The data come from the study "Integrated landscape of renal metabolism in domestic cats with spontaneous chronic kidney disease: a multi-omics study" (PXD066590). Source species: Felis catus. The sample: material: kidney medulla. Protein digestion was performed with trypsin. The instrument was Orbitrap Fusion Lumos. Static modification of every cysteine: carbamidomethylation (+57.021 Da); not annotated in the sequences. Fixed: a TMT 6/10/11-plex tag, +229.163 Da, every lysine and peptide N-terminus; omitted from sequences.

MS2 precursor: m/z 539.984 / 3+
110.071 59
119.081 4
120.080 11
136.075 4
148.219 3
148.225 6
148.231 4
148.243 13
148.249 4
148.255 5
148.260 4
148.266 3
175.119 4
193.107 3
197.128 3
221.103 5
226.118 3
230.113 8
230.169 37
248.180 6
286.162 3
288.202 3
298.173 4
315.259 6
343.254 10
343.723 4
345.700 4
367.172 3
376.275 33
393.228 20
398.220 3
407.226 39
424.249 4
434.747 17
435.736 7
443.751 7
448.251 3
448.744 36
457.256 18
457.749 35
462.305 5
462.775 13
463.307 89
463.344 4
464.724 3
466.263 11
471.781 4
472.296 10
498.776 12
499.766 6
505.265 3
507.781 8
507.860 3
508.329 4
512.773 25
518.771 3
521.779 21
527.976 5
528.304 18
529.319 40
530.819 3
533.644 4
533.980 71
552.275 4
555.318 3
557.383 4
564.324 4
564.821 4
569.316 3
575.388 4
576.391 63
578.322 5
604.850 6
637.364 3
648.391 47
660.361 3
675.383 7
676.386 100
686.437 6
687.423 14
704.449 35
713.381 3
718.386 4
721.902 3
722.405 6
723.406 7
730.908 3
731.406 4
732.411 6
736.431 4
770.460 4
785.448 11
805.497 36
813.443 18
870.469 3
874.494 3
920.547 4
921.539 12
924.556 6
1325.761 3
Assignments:
110.071  H immonium
120.080  F immonium
230.113  TQ internal
230.169  intact tag
315.259  a1
343.254  b1
343.723  y4-H2O 2+
367.172  HTQ internal
376.275  y1
398.220  b5-H2O 2+
407.226  b5 2+
448.744  b6-H2O 2+
457.749  b6 2+
462.775  y6-H2O 2+
463.307  y2
471.781  y6 2+
472.296  b2
512.773  b7-H2O 2+
521.779  b7 2+
529.319  b3
533.980  prec-H2O 3+
564.821  y8-H2O 2+
569.316  b8-H2O 2+
576.391  y3
578.322  b8 2+
648.391  a4
676.386  b4
686.437  y4-H2O
687.423  y4-NH3
704.449  y4
785.448  a5
805.497  y5
813.443  b5
Candidate sequences:
1) LEGFHTQISK: 99%
Mods: only the fixed ones; Monoisotopic mass: 1616.9292 Da; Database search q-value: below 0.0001; Observed mass: 1616.930 Da